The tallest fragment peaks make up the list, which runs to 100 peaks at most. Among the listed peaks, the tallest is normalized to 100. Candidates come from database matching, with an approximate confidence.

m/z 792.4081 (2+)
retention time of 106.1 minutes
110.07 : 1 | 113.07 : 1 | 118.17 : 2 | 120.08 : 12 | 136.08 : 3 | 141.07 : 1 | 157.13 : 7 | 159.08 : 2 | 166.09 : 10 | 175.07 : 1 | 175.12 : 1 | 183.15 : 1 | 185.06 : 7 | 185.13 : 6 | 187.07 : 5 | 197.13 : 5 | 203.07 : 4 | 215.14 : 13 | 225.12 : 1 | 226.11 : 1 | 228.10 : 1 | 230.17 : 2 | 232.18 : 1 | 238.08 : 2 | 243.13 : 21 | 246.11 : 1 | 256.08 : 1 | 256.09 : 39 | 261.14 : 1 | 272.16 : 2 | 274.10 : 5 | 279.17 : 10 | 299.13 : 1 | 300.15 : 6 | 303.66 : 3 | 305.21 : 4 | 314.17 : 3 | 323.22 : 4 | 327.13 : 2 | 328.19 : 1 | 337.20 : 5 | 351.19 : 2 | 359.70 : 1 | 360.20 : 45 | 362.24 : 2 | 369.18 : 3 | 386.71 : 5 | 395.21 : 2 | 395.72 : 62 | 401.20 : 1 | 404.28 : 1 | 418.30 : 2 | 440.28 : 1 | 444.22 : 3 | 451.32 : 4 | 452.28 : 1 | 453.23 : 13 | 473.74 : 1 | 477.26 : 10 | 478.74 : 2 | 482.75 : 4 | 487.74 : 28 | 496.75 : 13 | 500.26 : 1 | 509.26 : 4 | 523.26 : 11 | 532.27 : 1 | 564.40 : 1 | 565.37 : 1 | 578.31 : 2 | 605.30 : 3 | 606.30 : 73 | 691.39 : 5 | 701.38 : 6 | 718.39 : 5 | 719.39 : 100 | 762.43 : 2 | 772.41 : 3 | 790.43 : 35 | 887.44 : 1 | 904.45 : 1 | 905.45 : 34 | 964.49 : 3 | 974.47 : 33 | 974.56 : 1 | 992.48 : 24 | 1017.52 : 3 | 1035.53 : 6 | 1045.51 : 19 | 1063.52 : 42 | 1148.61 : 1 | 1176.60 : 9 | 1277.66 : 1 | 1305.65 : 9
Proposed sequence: [TMTpro]-GDELADSALEIF
Confidence: 0.99
Modifications: a TMTpro tag on the N-terminus | Mass error: -2.2 ppm | Cleavages seen: 11 of 11 | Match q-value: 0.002 | Protein's organism: Homo sapiens | Precursor neutral mass: 1582.802 Da | Stretches of unproven order: none
Ions assigned: 120.08 (immonium F) | 141.07 (SA-18 internal) | 157.13 (LA-28 internal) | 159.08 (SA internal) | 166.09 (y1) | 175.07 (DS-28 internal) | 185.06 (DS-18 internal) | 185.13 (LA internal) | 187.07 (AD internal) | 203.07 (DS internal) | 215.14 (EL-28 internal) | 225.12 (EL-18 internal) | 243.13 (EL internal) | 256.09 (ADS-18 internal) | 272.16 (SAL internal) | 274.10 (ADS internal) | 279.17 (y2) | 300.15 (LAD internal) | 305.21 (whole tag) | 314.17 (ELA internal) | 362.24 (b1) | 401.20 (SALE internal) | 477.26 (b2) | 578.31 (a3) | 606.30 (b3) | 691.39 (a4) | 701.38 (b4-18) | 719.39 (b4) | 762.43 (a5) | 772.41 (b5-18) | 790.43 (b5) | 887.44 (b6-18) | 905.45 (b6) | 964.49 (a7) | 974.47 (b7-18) | 992.48 (b7) | 1035.53 (a8) | 1045.51 (b8-18) | 1063.52 (b8) | 1148.61 (a9) | 1176.60 (b9) | 1277.66 (a10) | 1305.65 (b10)

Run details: Species of origin: Homo sapiens. The proteins underwent trypsin digestion. Instrument = Orbitrap Exploris 480; fragmentation = HCD.